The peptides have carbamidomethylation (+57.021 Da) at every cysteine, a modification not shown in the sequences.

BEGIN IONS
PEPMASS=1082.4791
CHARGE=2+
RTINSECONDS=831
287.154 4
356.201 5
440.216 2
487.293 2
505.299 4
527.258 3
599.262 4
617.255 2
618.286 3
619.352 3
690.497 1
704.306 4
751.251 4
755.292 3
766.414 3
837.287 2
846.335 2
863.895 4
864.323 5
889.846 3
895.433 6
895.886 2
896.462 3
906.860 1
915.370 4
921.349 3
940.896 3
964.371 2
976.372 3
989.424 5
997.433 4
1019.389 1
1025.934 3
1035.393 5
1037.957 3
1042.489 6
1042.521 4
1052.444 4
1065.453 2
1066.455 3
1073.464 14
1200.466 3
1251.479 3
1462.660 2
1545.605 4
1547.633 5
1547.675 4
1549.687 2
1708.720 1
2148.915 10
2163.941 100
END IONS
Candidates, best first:
1. AVNATCSCGNSFEFNSTLGK (prob. 99%)
Molecular formula: C89H138N26O33S2
Matched intensity: 63%
Bond coverage: 10 of 19
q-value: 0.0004
Observed mass: 2162.944 Da
Assigned peaks: 440.216 is b5-NH3, 487.293 is y5-H2O, 505.299 is y5, 599.262 is b6-H2O, 619.352 is y6, 704.306 is b7, 766.414 is y7, 846.335 is b8-H2O, 864.323 is b8, 895.886 is y16-H2O^2, 921.349 is b9, 997.433 is y18^2, 1035.393 is b10, 1037.957 is y19-H2O^2, 1042.521 is y9, 1073.464 is parent-H2O^2, 1251.479 is b12-H2O, 1545.605 is b14, 1547.675 is y14, 2163.941 is parent

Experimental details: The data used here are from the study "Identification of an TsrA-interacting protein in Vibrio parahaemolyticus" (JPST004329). The study asks how the small protein TsrA represses the type III secretion system 2 regulator VtrB in Vibrio parahaemolyticus. His-tagged TsrA on Ni-NTA beads was incubated with bacterial lysate, and a co-purifying band of about 17 kDa was cut from an SDS-PAGE gel and identified by LC-MS/MS. Experimental condition: organism: Vibrio parahaemolyticus; strain: RIMD2210633. Cleaved with trypsin.